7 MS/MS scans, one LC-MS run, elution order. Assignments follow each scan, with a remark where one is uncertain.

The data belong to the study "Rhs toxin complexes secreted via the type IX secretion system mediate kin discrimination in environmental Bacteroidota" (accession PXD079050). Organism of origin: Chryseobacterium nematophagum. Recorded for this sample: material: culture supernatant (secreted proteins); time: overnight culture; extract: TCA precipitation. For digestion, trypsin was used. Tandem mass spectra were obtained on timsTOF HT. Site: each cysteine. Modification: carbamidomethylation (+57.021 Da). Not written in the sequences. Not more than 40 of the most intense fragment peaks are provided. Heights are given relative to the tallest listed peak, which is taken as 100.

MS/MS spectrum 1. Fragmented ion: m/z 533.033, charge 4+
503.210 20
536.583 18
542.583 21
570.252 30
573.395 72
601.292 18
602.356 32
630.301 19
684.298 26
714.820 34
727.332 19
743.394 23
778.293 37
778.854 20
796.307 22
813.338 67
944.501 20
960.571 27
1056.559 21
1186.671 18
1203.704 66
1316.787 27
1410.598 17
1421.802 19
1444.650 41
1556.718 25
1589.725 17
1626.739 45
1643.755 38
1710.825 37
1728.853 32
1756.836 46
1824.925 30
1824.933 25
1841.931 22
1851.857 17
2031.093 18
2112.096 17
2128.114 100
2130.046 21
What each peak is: 503.210 (b4-H2O), 602.356 (y10 2+), 796.307 (b6-NH3), 813.338 (b6), 1186.671 (y10-NH3), 1203.704 (y10), 1316.787 (y11), 1626.739 (b13-NH3), 1643.755 (b13), 1756.836 (b14)
Peptide matches: {"KMCTEYLTVYEQPLLIK": "fairly high"}
Mods: only the fixed ones
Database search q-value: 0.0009
Protein match: Carrier domain-containing protein (D1632_14435, A0A3M7L979)
Residues: 493-509
Neutral mass: 2128.103 Da

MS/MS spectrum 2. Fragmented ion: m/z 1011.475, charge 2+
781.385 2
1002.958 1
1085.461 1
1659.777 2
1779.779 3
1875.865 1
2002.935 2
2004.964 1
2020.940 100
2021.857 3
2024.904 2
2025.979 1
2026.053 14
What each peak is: 781.385 (y6), 1002.958 (parent-NH3 2+), 1085.461 (b10), 1659.777 (y14)
Peptide matches: {"GSAFHNENIDGVTINDYR": "low"}
Neutral mass: 2020.935 Da

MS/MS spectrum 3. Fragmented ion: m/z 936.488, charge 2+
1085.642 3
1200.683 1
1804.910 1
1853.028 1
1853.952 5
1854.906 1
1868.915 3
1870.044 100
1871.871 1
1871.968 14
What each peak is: 1871.968 (parent)
Peptide matches: {"QALLGEFLHESENTRK": "low"}
Neutral mass: 1870.961 Da

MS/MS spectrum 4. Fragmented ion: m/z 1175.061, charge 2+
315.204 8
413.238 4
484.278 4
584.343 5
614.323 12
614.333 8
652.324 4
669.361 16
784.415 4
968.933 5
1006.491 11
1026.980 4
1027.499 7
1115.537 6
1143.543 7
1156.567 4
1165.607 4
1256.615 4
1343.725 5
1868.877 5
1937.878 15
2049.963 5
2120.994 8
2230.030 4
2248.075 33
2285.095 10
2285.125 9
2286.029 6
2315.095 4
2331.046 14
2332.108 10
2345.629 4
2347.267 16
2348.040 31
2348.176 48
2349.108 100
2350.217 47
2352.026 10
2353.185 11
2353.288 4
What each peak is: 315.204 (y3), 413.238 (b4), 484.278 (b5), 614.323 (y7), 652.324 (b7-NH3), 669.361 (b7), 968.933 (y19 2+), 1143.543 (y12), 1256.615 (y13), 2049.963 (y20), 2120.994 (y21), 2349.108 (parent)
Peptide matches: {"DLALANAYNM[Oxidation]IDEDGINGGAPAK": "fairly high"}
Mods: oxidation on M10
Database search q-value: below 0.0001
Protein match: Streptolysin O (D1632_04105, A0A3M7LGB3)
Residues: 490-512
Neutral mass: 2348.107 Da

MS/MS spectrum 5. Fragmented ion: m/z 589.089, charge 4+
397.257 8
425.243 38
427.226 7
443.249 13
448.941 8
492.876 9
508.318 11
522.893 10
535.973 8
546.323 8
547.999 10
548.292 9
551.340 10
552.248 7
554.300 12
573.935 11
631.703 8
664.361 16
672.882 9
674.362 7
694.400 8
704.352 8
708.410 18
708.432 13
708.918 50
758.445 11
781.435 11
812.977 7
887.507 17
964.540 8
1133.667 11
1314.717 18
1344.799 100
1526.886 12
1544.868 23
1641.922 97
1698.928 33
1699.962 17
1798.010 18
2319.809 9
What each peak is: 425.243 (b4-H2O), 443.249 (b4), 448.941 (y12 3+), 694.400 (b7-H2O), 708.410 (y13 2+), 964.540 (y8), 1344.799 (y12), 1526.886 (y14-H2O), 1544.868 (y14), 1641.922 (y15), 1698.928 (y16), 1798.010 (y17)
Peptide matches: {"IDLTIVGPEAPLVAGLKDEFKK": "fairly high"}
Mods: none
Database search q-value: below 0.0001
Protein match: Phosphoribosylamine--glycine ligase (purD, A0A3M7LCL0)
Residues: 61-82
Neutral mass: 2352.327 Da

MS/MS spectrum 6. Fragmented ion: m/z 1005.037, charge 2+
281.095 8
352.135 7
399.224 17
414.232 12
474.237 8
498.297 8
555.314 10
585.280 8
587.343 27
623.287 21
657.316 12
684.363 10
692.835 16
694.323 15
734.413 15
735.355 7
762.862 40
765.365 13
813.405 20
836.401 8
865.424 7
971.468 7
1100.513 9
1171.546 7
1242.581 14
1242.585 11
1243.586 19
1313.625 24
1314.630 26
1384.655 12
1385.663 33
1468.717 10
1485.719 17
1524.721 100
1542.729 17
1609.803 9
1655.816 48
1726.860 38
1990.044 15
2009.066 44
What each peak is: 587.343 (y5), 734.413 (y6), 2009.066 (parent)
Peptide matches: {"LLAANTSTFENLFPTIEK": "low"}
Neutral mass: 2008.059 Da

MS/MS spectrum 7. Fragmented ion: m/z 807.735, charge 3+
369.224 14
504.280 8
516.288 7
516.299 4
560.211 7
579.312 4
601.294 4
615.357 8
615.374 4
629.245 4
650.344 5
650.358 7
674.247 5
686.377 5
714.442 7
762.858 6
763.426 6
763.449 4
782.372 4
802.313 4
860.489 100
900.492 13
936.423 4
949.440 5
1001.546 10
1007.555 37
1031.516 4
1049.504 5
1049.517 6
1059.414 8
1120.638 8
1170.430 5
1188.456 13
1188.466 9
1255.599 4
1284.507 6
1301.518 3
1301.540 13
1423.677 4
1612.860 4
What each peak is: 504.280 (y9 2+), 560.211 (b5), 579.312 (y5), 601.294 (internal PIAFDG), 650.344 (y6), 763.426 (y7), 802.313 (b8), 860.489 (y8), 1007.555 (y9), 1059.414 (b10), 1120.638 (y10), 1188.456 (b11), 1284.507 (b12-NH3), 1301.540 (b12)
Peptide matches: {"ADNQMNGAQEEIIFPIAFDGIK": "high"}
Mods: none
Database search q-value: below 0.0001
Neutral mass: 2420.183 Da